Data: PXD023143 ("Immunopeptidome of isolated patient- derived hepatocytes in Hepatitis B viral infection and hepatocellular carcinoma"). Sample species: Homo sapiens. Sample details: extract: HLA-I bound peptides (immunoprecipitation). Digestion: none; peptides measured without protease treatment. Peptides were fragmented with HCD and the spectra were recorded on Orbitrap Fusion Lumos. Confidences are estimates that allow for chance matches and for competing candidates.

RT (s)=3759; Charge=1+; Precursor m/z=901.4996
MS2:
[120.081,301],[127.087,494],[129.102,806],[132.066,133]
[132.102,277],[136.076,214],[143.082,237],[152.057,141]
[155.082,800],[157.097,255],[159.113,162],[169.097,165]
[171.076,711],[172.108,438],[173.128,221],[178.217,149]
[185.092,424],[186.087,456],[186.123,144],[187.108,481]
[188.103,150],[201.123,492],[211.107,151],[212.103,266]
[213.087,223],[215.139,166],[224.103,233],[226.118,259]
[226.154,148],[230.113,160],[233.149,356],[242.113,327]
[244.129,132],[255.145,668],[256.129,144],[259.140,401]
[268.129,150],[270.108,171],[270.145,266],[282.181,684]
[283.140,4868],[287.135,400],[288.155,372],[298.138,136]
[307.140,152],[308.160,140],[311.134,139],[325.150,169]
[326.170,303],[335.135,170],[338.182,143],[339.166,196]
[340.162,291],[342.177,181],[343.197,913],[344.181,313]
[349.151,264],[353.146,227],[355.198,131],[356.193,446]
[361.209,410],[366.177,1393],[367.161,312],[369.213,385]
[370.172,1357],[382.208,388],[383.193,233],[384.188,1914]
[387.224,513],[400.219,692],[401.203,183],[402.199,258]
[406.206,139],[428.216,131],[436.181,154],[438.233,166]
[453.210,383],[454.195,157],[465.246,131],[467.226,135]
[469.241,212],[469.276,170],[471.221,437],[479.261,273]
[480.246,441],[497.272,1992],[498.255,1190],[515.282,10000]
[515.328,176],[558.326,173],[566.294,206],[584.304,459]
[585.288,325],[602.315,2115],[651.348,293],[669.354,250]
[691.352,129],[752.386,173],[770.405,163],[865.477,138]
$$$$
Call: VSISPGQTL 0.99
Molecular formula: C39H68N10O14; Cleavages seen: 6 of 8; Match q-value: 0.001; Protein's organism: Homo sapiens; Stretches of unproven order: V1-S2, P5-G6
Fragment matches:
  132.102 y1
  159.113 a2
  187.108 b2
  215.139 y2-H2O
  224.103 internal SPG-H2O
  233.149 y2
  242.113 internal SPG
  270.145 internal SIS-H2O
  283.140 internal PGQ
  287.135 internal GQT
  288.155 internal SIS
  343.197 y3-H2O
  355.198 internal ISPG
  361.209 y3
  369.213 b4-H2O
  370.172 internal SPGQ
  384.188 internal PGQT
  387.224 b4
  400.219 y4-H2O
  401.203 y4-NH3
  497.272 y5-H2O
  498.255 y5-NH3
  515.282 y5
  584.304 y6-H2O
  585.288 y6-NH3
  602.315 y6
  651.348 b7-H2O
  669.354 b7
  770.405 b8